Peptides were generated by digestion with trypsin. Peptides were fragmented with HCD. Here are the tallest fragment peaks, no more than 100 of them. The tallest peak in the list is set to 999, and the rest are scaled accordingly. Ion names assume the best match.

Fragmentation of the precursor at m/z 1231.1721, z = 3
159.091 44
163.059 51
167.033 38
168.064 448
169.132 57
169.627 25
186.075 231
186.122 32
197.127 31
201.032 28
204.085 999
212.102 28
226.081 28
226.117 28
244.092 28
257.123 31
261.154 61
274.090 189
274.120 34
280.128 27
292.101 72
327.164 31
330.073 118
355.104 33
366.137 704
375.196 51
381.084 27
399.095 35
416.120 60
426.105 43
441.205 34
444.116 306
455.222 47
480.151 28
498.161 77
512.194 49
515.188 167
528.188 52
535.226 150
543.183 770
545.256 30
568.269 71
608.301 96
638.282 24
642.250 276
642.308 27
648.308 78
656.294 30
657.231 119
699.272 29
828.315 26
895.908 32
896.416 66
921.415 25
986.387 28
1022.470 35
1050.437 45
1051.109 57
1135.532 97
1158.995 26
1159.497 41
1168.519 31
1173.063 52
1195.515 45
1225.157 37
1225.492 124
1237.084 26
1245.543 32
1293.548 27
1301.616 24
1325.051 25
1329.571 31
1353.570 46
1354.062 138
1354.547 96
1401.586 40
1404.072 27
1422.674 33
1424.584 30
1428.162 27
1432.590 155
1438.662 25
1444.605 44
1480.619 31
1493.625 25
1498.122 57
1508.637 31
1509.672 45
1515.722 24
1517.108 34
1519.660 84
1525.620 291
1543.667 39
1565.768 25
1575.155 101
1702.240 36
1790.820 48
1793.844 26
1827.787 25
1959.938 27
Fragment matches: 261.154 [y2], 375.196 [y3], 535.226 [y4], 648.308 [y5], 921.415 [y7], 1022.470 [y8], 1329.571 [y10], 1444.605 [y11], 1543.667 [y12], 1827.787 [y14], 1158.995 [y18++], 1325.051 [y21++], 1353.570 [y22++], 1404.072 [y23++], 1432.590 [y24++], 1525.620 [y26++], 1575.155 [y27++], 201.032 [b2], 330.073 [b3], 444.116 [b4], 543.183 [b5], 642.250 [b6], 699.272 [b7], 828.315 [b8], 986.387 [b10], 1493.625 [y26-CH4SO++], 1517.108 [y26-NH3++], 426.105 [b4-H2O], 416.120 [a4], 515.188 [a5], 1225.157 [precursor-H2O+++], 1225.492 [precursor-NH3+++], 226.081 [int. GEG-H2O], 244.092 [int. GEG], 1159.497 [y18++ M+1], 1354.062 [y22++ M+1]
Sequences that fit:
- C(pyrocam)GENVVGEGTGC(cam)TAM(ox)DQVFHVDC(cam)FTC(cam)IIC(cam)NNK - fair, 75%
Measured neutral mass: 3690.494 Da